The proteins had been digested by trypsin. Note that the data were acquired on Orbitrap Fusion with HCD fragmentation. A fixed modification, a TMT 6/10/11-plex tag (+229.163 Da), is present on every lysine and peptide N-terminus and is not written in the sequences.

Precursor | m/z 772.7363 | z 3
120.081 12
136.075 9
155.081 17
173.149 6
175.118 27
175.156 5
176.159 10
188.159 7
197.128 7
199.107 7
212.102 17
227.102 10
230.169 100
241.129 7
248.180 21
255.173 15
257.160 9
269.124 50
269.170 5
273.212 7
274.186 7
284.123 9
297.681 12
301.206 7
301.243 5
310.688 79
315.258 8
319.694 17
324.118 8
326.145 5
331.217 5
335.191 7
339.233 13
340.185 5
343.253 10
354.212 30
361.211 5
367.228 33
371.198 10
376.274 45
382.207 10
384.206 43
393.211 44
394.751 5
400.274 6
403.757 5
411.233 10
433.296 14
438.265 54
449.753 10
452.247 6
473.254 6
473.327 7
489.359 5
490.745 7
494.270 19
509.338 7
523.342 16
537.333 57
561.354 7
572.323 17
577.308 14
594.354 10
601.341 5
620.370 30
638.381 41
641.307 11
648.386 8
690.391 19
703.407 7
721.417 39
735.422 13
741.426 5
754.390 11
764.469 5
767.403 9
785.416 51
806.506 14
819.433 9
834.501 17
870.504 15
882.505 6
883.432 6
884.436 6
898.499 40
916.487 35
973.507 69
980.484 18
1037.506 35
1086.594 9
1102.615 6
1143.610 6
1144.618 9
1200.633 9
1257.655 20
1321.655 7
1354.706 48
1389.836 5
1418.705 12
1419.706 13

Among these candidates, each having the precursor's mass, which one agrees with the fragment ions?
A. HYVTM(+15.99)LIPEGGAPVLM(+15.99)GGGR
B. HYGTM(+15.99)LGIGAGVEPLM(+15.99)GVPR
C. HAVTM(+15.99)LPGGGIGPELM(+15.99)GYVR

C

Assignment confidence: 0.99
Peak labels:
imm(Y): 136.075
PG internal: 155.081
y1: 175.118
PE-CO internal: 199.107
PGG internal: 212.102
PE internal: 227.102
cleaved tag: 230.169
y2-NH3: 257.160
PGGG internal: 269.124
b3(2+): 269.170
y2: 274.186
GPE internal: 284.123
b4-H2O(2+): 310.688
b4(2+): 319.694
a1: 339.233
PEL internal: 340.185
b1: 367.228
PGGGI internal: 382.207
b5-H2O(2+): 384.206
b5(2+): 393.211
b2: 438.265
b6(2+): 449.753
y8(2+): 490.745
y4: 494.270
a3: 509.338
b3: 537.333
y5-CH4SO: 577.308
b4-H2O: 620.370
b4: 638.381
y5: 641.307
y6-CH4SO: 690.391
b5-CH4SO: 721.417
y6: 754.390
b5-H2O: 767.403
b5: 785.416
y7-CH4SO: 819.433
b6-CH4SO: 834.501
a6: 870.504
y7: 883.432
y7 M+1: 884.436
b6: 898.499
y8-CH4SO: 916.487
y9-CH4SO: 973.507
y8: 980.484
y9: 1037.506
y10-CH4SO: 1086.594
b10-CH4SO: 1102.615
y11-CH4SO: 1143.610
y12-CH4SO: 1200.633
y13-CH4SO: 1257.655
y13: 1321.655
y14-CH4SO: 1354.706
y14: 1418.705
y14 M+1: 1419.706